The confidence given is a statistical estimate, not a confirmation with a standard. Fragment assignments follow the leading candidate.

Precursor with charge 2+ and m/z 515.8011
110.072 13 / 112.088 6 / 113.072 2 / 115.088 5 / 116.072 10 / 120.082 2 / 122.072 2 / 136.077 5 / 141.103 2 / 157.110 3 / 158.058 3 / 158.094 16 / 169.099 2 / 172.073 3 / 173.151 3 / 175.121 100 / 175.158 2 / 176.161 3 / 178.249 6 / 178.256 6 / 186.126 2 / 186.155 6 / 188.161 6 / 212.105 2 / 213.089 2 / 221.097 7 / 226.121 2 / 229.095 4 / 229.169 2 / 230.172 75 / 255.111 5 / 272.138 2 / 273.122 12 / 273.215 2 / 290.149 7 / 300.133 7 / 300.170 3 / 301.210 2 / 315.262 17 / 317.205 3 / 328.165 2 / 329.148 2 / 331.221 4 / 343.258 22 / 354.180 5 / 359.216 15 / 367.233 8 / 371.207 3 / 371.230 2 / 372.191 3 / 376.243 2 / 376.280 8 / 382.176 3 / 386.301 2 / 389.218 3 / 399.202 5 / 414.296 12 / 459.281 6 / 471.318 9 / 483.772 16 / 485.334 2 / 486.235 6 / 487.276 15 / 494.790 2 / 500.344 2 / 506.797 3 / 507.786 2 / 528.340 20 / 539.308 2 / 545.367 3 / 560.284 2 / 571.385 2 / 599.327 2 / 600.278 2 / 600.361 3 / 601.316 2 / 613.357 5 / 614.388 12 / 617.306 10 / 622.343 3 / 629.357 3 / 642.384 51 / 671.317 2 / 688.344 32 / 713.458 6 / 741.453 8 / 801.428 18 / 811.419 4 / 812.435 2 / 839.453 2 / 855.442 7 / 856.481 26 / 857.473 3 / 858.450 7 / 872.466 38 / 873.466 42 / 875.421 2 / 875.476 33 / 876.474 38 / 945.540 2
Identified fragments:
112.088 imm. R-NH3
157.110 y1-H2O
158.094 y1-NH3
172.073 internal GN
175.121 y1
229.095 internal GGN
230.172 cleaved tag
272.138 y2-H2O
273.122 y2-NH3
290.149 y2
300.133 internal AGGN
315.262 a1
328.165 internal GGNV
329.148 internal NVD
343.258 b1
371.207 y3-H2O
372.191 y3-NH3
386.301 a2
389.218 y3
414.296 b2
471.318 b3
486.235 y4-NH3
500.344 a4
506.797 parent-H2O 2+
528.340 b4
560.284 y5
600.278 y6-NH3
614.388 a5
617.306 y6
642.384 b5
671.317 y7-NH3
688.344 y7
713.458 a6
741.453 b6
839.453 b7-NH3
856.481 b7
First choice: [+229.1629]-LAGGNVDR, confident, 99%
Elemental formula: C40[13C]4H76N13[15N]O14 | Calculated monoisotopic mass: 1029.5770 Da | Bonds covered: 7 of 7 | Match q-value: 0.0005 | Source protein: Flotillin-like protein FloA (floA, B8FYJ9) | Location: 85-92 | Taxon: Desulfitobacterium hafniense

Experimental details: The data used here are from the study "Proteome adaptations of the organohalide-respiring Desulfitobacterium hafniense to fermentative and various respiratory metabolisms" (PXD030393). Organism of origin: Desulfitobacterium hafniense DCB-2. Sample details: strain: DCB-2; material: cells; extract: OFF-Gel peptide fraction; fraction: 07. Proteolysis was carried out with trypsin. The instrument was Orbitrap Fusion Lumos, and the fragmentation method was HCD.